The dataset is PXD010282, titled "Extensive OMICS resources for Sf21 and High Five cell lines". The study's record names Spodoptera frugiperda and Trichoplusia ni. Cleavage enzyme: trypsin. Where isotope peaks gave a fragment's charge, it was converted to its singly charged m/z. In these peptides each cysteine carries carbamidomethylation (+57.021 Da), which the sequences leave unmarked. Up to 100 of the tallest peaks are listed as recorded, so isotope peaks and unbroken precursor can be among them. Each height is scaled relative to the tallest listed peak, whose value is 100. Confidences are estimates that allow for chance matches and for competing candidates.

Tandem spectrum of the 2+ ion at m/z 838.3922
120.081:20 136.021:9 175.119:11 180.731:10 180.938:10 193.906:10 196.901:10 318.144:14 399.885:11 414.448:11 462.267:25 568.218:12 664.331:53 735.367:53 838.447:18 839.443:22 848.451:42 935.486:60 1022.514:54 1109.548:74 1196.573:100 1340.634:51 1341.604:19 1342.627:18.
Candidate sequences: {"FSTGSSSSSLASDSLSR": 0.99}
Modifications: none | Chemical formula: C67H110N20O30 | Precursor mass error: +0.1 ppm | Matched intensity: 78% | Stretches of unproven order: F1-T3, G4-S5, S12-D13, S14-S16
Peaks accounted for: 175.119 is y1 | 462.267 is y4 | 664.331 is y6 | 735.367 is y7 | 848.451 is y8 | 935.486 is y9 | 1022.514 is y10 | 1109.548 is y11 | 1196.573 is y12 | 1340.634 is y14 | 318.144 is b3-H2O | 120.081 is imm(F)